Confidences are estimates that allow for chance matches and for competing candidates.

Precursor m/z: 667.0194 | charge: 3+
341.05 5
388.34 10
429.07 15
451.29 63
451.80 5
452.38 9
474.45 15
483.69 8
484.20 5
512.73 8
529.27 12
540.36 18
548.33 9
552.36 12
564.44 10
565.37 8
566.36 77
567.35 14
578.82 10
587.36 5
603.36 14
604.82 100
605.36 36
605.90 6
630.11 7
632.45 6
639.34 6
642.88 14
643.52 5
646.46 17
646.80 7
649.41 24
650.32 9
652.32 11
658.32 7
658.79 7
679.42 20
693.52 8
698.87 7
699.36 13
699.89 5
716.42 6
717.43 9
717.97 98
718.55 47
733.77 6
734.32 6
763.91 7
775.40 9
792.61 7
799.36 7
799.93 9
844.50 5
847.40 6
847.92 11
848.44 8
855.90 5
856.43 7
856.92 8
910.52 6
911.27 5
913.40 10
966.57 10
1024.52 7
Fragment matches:
ion	m/z
y4	474.45
y5	603.36
y6	716.42
y7	844.50
b6	1024.52
b9^2	698.87
b12^2	856.92
b13^2	913.40
y12-H2O^2	693.52
Interpretation: [+304.2071]-QYEDALMQLESVLR (prob. 0.90)
PTMs: a TMTpro tag on the N-terminus
Formula: C81[13C]7H144N20[15N]2O28S
Calculated mass: 1998.0417 Da
Error: -2.6 ppm
Explained intensity: 9%
Bonds covered: 7 of 13
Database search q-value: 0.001
Species: Homo sapiens
Precursor neutral mass: 1998.036 Da

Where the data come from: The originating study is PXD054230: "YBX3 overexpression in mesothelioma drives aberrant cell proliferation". This one is from Homo sapiens. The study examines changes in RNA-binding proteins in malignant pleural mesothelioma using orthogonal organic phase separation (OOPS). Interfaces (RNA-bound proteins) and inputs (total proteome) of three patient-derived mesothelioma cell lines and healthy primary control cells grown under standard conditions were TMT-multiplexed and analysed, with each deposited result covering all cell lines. Recorded for this sample: material: cultured cells; mixed conditions: mesothelioma patient-derived cell lines 7T, 8T, 13T and healthy primary control cells. The peptides come from proteins digested with trypsin. Tandem mass spectra were obtained on Orbitrap Fusion Lumos by means of CID fragmentation. Fragment tolerance: 0.5 m/z.